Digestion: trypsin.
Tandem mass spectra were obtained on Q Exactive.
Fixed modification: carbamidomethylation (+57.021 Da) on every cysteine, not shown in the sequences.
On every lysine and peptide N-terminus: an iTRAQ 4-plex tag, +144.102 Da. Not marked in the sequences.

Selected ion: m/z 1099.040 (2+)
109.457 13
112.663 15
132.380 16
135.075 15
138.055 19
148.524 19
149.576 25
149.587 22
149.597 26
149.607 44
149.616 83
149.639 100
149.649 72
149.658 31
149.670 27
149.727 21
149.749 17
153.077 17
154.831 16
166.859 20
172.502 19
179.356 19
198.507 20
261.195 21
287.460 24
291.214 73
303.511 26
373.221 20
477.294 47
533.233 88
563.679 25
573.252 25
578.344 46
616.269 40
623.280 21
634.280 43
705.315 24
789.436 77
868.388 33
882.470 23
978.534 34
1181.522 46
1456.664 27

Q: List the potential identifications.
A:
- SEGDTAYGQQVQPNTWK, secure, 99%

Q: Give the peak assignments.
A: 291.214 y1 | 477.294 y2 | 533.233 b4 | 578.344 y3 | 616.269 b5-H2O | 634.280 b5 | 705.315 b6 | 789.436 y5 | 868.388 b7 | 1181.522 b10